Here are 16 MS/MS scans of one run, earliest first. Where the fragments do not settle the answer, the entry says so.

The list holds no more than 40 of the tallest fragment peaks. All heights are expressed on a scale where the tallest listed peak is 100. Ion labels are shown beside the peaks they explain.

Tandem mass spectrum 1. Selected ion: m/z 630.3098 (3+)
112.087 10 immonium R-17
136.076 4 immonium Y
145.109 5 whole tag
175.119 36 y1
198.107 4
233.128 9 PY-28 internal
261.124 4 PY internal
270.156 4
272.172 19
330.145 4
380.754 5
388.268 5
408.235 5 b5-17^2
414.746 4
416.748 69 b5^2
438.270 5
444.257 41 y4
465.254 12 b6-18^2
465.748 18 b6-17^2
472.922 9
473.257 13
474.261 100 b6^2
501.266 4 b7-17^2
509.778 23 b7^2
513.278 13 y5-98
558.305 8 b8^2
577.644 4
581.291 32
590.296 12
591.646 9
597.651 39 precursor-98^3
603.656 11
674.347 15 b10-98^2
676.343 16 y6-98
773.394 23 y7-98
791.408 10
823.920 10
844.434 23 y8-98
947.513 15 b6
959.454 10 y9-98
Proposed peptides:
  [+144.1021]-RK[+144.1021]GSDDAPYS[+79.9663]PTAR (prob. 99%)

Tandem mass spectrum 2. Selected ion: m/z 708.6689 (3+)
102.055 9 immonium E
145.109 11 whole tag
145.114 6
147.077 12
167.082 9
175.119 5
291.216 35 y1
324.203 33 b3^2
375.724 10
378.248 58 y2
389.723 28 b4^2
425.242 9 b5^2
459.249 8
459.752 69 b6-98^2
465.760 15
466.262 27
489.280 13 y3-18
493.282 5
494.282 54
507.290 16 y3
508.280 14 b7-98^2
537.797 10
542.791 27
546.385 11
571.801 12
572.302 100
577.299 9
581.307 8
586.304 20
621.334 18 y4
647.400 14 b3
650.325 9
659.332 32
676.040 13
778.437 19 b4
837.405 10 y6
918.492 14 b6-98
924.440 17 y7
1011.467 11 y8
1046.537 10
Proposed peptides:
  [+144.1021]-TK[+144.1021]EMAS[+79.9663]PSSESNESK[+144.1021] (prob. 99%)

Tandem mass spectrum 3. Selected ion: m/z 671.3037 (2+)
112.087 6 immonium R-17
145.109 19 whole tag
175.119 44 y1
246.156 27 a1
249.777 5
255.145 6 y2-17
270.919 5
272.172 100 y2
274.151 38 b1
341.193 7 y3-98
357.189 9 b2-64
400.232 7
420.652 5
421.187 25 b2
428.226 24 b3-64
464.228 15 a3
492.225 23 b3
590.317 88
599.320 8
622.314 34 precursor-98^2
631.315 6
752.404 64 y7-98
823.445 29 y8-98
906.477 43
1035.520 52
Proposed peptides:
  [+144.1021]-EM[+15.9949]APQSVS[+79.9663]PR (prob. 95%)

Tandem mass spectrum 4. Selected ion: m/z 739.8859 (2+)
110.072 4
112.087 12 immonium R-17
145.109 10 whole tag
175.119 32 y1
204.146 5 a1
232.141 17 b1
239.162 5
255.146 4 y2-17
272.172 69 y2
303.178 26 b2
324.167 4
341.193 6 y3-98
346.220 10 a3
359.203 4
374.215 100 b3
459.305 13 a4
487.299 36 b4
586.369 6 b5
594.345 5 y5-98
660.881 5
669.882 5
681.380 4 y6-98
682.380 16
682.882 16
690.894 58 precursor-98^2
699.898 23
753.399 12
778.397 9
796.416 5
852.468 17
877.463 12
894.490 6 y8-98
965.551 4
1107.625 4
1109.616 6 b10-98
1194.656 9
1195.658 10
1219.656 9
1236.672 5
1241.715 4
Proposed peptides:
  [+144.1021]-SAAIVNSPRS[+79.9663]PR (prob. 75%)
  [+144.1021]-SAAIVNS[+79.9663]PRSPR (prob. 20%)

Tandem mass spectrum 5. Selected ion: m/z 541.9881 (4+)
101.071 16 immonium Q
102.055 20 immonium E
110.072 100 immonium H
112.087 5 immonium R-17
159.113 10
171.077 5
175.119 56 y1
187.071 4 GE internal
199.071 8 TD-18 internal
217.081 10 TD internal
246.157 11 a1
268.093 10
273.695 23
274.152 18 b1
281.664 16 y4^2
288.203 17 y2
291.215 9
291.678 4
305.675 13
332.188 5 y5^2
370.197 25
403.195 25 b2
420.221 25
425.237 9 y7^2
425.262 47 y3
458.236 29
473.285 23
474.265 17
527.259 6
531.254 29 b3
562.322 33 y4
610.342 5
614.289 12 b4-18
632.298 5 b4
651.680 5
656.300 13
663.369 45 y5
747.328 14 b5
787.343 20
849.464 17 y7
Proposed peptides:
  [+144.1021]-EEQTDTS[+79.9663]DGESVTHHIR (prob. 70%)
  [+144.1021]-EEQTDT[+79.9663]SDGESVTHHIR (prob. 30%)

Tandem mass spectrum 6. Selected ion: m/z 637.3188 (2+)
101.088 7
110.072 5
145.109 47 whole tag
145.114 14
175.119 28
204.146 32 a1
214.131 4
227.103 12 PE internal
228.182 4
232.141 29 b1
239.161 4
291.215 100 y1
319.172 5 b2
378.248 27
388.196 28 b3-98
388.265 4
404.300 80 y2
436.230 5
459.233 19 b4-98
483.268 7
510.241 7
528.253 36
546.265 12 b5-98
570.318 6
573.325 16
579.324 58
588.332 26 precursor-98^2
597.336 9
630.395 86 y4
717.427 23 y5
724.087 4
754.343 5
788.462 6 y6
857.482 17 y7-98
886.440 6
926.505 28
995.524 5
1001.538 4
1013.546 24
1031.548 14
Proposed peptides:
  [+144.1021]-SSS[+79.9663]ASPELK[+144.1021] (prob. 98%)

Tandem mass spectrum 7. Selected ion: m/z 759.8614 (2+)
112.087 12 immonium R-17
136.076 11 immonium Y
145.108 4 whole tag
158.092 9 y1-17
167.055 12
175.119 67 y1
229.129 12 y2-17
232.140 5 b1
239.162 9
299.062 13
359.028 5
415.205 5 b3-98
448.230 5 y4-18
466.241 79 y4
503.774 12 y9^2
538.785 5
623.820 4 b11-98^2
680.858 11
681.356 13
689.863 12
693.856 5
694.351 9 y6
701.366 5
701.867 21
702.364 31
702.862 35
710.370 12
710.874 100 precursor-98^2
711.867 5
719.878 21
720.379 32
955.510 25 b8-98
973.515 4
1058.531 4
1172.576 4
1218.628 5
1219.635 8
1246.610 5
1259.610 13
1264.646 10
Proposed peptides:
  [+144.1021]-SNS[+79.9663]GVRLDGYAR (prob. 85%)

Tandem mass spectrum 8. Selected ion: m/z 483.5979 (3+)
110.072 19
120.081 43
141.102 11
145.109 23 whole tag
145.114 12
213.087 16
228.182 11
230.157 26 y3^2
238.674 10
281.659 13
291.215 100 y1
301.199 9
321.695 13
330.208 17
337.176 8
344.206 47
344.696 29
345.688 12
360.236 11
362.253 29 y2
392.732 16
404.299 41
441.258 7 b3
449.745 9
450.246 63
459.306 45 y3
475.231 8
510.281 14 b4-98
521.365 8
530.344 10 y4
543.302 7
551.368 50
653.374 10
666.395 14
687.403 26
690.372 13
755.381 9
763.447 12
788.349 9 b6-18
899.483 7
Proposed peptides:
  [+144.1021]-APQS[+79.9663]PTLAPAK[+144.1021] (prob. 95%)

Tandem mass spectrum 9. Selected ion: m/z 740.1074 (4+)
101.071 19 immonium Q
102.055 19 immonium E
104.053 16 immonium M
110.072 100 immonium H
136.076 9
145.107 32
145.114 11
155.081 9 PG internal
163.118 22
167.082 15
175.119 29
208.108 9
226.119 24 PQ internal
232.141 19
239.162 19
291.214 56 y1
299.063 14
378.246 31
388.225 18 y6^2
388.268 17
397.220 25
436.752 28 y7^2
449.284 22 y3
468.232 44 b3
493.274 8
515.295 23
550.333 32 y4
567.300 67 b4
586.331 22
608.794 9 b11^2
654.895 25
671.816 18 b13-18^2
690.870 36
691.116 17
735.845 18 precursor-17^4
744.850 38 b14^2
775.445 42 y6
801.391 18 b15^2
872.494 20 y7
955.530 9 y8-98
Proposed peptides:
  [+144.1021]-EGHVPGAAHSEGSQIMTAT[+79.9663]PPQTSAK[+144.1021] (prob. 75%)
  [+144.1021]-EGHVPGAAHSEGSQIMT[+79.9663]ATPPQTSAK[+144.1021] (prob. 5%)

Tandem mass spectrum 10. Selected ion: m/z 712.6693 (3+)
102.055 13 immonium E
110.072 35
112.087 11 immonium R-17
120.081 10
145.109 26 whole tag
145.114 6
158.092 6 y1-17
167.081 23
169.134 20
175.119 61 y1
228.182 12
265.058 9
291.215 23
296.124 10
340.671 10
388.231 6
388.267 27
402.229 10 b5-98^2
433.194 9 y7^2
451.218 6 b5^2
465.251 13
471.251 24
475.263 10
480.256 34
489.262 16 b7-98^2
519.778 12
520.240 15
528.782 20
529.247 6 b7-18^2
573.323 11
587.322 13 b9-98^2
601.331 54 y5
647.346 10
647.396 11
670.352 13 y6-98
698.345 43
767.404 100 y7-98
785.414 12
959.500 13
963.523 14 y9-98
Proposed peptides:
  [+144.1021]-TSS[+79.9663]K[+144.1021]ESSPVPS[+79.9663]PTLDR (prob. 65%)
  [+144.1021]-TS[+79.9663]SK[+144.1021]ESSPVPS[+79.9663]PTLDR (prob. 10%)
  [+144.1021]-T[+79.9663]SSK[+144.1021]ESSPVPS[+79.9663]PTLDR (prob. 10%)

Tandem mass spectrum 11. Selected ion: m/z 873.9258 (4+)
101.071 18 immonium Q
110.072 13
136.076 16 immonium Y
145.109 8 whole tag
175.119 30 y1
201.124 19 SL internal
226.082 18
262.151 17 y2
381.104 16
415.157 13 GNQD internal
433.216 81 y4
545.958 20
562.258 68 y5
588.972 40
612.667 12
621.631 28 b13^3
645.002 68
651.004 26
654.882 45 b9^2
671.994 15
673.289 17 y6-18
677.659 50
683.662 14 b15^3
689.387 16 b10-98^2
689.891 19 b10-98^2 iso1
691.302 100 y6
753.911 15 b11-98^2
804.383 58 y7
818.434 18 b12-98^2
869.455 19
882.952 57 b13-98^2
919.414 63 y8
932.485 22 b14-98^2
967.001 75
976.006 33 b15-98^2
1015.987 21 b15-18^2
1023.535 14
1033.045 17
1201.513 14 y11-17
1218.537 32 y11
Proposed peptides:
  [+144.1021]-SGYTLVRK[+144.1021]DS[+79.9663]EEEVSLLGNQDIEEGNSR (prob. 45%)
  [+144.1021]-S[+79.9663]GYTLVRK[+144.1021]DSEEEVSLLGNQDIEEGNSR (prob. 30%)
  [+144.1021]-SGYT[+79.9663]LVRK[+144.1021]DSEEEVSLLGNQDIEEGNSR (prob. 25%)

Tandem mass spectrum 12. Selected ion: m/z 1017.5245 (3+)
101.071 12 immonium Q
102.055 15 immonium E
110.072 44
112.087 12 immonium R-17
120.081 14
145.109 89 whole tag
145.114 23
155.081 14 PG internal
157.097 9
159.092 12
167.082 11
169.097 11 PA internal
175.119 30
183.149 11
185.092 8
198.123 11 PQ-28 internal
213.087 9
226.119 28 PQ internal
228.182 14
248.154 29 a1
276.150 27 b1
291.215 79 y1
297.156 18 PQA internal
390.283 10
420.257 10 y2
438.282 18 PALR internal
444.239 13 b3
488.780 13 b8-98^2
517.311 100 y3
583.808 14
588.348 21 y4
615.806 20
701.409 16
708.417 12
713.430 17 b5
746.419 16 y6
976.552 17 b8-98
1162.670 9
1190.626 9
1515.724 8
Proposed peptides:
  [+144.1021]-MPALRPPS[+79.9663]PGPPLPQASQEEGTAPEK[+144.1021] (prob. 90%)

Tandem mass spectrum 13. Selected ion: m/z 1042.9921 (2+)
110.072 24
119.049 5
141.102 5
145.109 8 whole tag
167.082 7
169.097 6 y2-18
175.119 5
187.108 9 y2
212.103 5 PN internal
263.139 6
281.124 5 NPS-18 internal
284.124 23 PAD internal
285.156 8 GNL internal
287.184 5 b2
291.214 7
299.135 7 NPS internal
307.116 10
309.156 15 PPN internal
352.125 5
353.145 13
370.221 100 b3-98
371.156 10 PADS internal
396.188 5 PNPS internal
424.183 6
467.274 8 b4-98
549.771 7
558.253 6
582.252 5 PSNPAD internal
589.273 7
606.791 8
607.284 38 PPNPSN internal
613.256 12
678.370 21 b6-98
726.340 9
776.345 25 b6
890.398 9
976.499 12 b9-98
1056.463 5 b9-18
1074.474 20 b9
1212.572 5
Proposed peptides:
  [+144.1021]-AAT[+79.9663]PPNPSNPADSAGNLVAP (prob. 90%)

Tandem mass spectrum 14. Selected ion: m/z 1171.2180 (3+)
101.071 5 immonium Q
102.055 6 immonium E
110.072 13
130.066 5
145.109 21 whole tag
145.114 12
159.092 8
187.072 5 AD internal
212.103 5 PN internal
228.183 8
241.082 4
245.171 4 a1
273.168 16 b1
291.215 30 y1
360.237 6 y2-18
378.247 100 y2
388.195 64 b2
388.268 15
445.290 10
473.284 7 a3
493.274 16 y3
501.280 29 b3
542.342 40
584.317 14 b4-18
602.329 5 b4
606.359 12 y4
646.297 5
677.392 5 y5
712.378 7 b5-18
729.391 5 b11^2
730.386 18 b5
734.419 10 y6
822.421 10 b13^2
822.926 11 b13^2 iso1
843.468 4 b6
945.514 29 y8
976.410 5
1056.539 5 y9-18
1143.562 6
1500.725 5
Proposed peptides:
  [+144.1021]-QDITQLEESIRADT[+79.9663]PSGDEQEPNGALDSK[+144.1021] (prob. 70%)
  [+144.1021]-QDITQLEESIRADTPS[+79.9663]GDEQEPNGALDSK[+144.1021] (prob. 30%)

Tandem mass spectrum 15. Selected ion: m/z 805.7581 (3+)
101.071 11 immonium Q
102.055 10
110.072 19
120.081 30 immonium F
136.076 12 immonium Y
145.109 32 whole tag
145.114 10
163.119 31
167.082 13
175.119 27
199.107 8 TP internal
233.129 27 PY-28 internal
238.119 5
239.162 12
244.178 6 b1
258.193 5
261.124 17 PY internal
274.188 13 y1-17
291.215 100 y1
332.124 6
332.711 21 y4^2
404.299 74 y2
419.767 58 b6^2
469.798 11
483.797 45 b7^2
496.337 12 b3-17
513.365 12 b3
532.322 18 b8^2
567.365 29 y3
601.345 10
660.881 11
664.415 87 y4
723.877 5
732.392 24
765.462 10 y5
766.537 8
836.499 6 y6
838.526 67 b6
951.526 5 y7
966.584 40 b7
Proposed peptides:
  [+144.1021]-VIRPLDQPSS[+79.9663]FDATPYIK[+144.1021] (prob. 55%)
  [+144.1021]-VIRPLDQPS[+79.9663]SFDATPYIK[+144.1021] (prob. 40%)

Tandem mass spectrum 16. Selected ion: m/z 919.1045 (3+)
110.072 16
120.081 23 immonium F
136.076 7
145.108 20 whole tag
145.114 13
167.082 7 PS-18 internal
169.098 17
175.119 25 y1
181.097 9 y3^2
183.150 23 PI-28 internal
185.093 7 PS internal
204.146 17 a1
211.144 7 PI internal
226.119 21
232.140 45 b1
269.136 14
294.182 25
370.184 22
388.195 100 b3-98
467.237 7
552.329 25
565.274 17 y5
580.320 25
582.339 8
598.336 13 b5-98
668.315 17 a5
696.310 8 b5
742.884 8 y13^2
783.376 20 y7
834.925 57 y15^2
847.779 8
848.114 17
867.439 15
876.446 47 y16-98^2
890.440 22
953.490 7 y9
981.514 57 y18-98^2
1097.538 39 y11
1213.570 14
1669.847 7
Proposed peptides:
  [+144.1021]-SSS[+79.9663]PIPLT[+79.9663]PSK[+144.1021]DGSAVFAGFEGR (prob. 75%)
  [+144.1021]-SS[+79.9663]SPIPLT[+79.9663]PSK[+144.1021]DGSAVFAGFEGR (prob. 15%)
  [+144.1021]-S[+79.9663]SSPIPLT[+79.9663]PSK[+144.1021]DGSAVFAGFEGR (prob. 5%)

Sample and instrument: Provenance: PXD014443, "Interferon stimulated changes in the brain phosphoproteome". Sample origin: Mus musculus. Sample conditions: material: primary astrocytes; extract: singly phosphorylated peptides; fraction: 2. Proteins were digested with trypsin. Source instrument: Q Exactive.